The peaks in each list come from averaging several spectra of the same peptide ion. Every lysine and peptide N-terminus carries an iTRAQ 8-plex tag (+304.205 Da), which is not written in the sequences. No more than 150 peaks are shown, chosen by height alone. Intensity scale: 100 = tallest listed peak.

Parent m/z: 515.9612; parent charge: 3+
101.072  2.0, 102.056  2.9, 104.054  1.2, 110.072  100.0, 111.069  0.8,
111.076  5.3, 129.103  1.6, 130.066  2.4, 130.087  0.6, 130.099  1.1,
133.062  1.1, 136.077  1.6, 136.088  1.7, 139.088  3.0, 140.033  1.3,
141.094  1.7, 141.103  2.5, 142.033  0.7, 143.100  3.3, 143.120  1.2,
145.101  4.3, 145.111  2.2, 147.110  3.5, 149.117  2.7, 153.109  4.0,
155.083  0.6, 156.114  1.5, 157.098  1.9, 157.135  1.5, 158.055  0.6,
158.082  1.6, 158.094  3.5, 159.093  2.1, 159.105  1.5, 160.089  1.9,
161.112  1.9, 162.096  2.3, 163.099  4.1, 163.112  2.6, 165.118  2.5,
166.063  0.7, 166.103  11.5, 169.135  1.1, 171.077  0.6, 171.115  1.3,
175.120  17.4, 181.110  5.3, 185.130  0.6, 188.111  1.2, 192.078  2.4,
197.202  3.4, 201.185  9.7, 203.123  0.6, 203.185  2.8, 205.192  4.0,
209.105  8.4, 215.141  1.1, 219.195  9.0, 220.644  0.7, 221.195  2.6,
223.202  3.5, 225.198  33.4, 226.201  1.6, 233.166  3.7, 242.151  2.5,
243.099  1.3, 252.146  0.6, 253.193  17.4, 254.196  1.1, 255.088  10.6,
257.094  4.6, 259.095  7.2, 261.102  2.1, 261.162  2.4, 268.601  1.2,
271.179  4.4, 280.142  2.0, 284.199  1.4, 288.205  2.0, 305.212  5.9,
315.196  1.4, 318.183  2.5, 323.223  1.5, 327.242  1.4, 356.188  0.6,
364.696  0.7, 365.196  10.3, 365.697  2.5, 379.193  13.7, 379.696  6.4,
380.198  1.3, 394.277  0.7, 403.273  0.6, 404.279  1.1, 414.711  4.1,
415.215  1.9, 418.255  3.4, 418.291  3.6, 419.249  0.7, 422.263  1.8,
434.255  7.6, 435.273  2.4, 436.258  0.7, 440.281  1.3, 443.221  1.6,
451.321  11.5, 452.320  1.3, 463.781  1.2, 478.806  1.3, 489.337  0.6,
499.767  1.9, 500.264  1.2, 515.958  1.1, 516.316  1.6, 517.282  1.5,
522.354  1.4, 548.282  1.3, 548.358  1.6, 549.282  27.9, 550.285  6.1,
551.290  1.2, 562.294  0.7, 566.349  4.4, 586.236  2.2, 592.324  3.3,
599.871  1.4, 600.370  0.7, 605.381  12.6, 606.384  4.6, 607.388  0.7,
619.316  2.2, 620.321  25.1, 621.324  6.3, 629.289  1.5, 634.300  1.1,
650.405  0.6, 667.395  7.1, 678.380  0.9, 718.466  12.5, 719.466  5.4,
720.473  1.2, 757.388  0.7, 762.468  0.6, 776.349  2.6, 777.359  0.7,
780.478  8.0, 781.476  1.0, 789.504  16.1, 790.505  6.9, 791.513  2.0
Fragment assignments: 175.12 y1, 288.21 y2, 435.27 y3, 548.36 y4, 605.38 y5, 718.47 y6, 789.50 y7, 463.78 y8^2+, 434.26 b1, 549.28 b2, 620.32 b3, 757.39 b4, 379.19 b4^2+, 414.71 b5^2+, 499.77 b7^2+, 158.09 y1-NH3, 271.18 y2-NH3, 418.26 y3-NH3, 592.32 a3, 515.96 precursor^3+, 143.12 internal-LG-CO, 157.14 internal-AL-CO, 171.12 internal-LG, 181.11 internal-AH-CO, 185.13 internal-AL, 209.11 internal-AH, 233.17 internal-IF-CO, 242.15 internal-ALG, 261.16 internal-IF, 280.14 internal-AHA, 284.20 internal-LGI, 318.18 internal-GIF, 102.06 imm E, 110.07 imm H, 305.21 tag ion, 111.08 imm H M+1, 379.70 b4^2+ M+1, 380.20 b4^2+ M+2, 415.22 b5^2+ M+1, 500.26 b7^2+ M+1, 550.29 b2 M+1, 551.29 b2 M+2, 606.38 y5 M+1, 607.39 y5 M+2, 621.32 b3 M+1, 719.47 y6 M+1, 720.47 y6 M+2, 790.51 y7 M+1, 791.51 y7 M+2
Peptide call: EDAHALGIFLR
Confidence: secure
PTMs: only the fixed ones
Share of listed intensity explained: 55%
Bonds covered: 10 of 10
Species: Escherichia coli
Stretches of unproven order: none

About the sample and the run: The origin of the sample is Escherichia coli. Peptides were fragmented with HCD.